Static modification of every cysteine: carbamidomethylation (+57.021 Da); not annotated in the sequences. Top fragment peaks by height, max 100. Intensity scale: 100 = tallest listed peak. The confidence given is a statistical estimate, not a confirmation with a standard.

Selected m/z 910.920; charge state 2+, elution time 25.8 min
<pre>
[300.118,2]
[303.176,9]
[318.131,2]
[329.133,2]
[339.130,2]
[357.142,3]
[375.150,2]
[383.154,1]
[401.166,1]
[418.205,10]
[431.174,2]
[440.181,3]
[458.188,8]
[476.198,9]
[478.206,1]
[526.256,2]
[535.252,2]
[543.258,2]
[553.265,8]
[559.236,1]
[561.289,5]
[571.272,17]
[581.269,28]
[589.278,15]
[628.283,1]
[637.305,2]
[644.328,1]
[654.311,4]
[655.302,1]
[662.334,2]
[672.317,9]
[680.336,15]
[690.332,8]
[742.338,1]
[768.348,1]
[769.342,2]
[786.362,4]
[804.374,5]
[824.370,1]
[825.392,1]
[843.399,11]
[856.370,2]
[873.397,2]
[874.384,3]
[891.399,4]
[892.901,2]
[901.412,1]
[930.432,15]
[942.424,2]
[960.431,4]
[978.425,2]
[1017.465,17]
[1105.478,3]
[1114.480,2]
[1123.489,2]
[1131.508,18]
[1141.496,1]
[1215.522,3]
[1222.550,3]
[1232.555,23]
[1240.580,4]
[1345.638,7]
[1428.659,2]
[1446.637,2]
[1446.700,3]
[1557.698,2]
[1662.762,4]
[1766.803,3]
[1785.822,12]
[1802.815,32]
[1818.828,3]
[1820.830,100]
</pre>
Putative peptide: GTSETLTNSSYVYDQR, 99%
Mods: none | Chemical formula: C76H117N21O31 | Cleavages seen: 12 of 15 | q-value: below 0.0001 | Measured neutral mass: 1819.825 Da | Order not fixed by the main ion series: G1-T2, S3-E4, Q15-R16
Labelled peaks:
300.118	TSE-H2O internal
303.176	y(2)
318.131	TSE internal
357.142	b(4)-H2O
375.150	b(4)
418.205	y(3)
458.188	b(5)-H2O
476.198	b(5)
561.289	a(6)
571.272	b(6)-H2O
581.269	y(4)
589.278	b(6)
662.334	a(7)
672.317	b(7)-H2O
680.336	y(5)
690.332	b(7)
786.362	b(8)-H2O
804.374	b(8)
825.392	y(6)-H2O
843.399	y(6)
873.397	b(9)-H2O
874.384	b(9)-NH3
891.399	b(9)
930.432	y(7)
960.431	b(10)-H2O
1017.465	y(8)
1114.480	y(9)-NH3
1123.489	b(11)-H2O
1131.508	y(9)
1141.496	b(11)
1215.522	y(10)-NH3
1222.550	b(12)-H2O
1232.555	y(10)
1240.580	b(12)
1345.638	y(11)
1446.700	y(12)
1662.762	y(14)
1820.830	precursor

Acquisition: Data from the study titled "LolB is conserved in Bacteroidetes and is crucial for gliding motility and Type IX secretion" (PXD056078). Species sampled: Flavobacterium johnsoniae. The proteins were cleaved with trypsin. Mass spectrometer used: timsTOF Pro.